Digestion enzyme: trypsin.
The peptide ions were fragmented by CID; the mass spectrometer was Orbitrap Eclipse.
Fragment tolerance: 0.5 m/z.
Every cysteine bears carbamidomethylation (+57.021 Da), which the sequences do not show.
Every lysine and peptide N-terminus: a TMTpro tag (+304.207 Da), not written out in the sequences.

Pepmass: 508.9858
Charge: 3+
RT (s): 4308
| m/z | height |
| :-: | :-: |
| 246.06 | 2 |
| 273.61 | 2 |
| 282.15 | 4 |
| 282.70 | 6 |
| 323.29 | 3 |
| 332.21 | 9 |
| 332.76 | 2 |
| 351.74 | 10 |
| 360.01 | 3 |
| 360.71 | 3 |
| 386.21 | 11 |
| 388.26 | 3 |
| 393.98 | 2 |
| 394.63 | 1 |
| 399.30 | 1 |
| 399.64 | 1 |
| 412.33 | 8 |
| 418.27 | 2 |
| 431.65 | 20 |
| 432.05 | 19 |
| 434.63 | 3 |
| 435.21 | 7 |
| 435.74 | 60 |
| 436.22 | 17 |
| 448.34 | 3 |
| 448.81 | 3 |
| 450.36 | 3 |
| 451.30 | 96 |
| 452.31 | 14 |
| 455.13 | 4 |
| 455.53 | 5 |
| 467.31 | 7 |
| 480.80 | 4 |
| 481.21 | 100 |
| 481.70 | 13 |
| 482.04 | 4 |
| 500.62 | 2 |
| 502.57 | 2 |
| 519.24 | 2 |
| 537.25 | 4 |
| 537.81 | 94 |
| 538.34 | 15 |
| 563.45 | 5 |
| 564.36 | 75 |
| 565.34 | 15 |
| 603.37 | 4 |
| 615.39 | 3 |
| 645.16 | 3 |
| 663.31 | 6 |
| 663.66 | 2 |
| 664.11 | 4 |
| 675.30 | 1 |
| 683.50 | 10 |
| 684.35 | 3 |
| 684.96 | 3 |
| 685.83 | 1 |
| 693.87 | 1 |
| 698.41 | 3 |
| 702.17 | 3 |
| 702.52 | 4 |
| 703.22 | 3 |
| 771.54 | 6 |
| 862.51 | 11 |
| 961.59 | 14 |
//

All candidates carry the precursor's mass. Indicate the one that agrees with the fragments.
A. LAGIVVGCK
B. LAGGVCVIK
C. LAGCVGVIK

B, namely LAGGVCVIK. Matching b and y ions: 3 for A, 12 for B and 10 for C.

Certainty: 99%
Labelled peaks: 332.21 (y3++), 351.74 (b5++), 412.33 (y4++), 418.27 (b1), 431.65 (b6++), 451.30 (y1), 452.31 (y1 isotope), 481.21 (b7++), 537.81 (b8++), 564.36 (y2), 565.34 (y2 isotope), 603.37 (b4), 663.31 (y3), 702.52 (b5), 862.51 (b6), 961.59 (b7)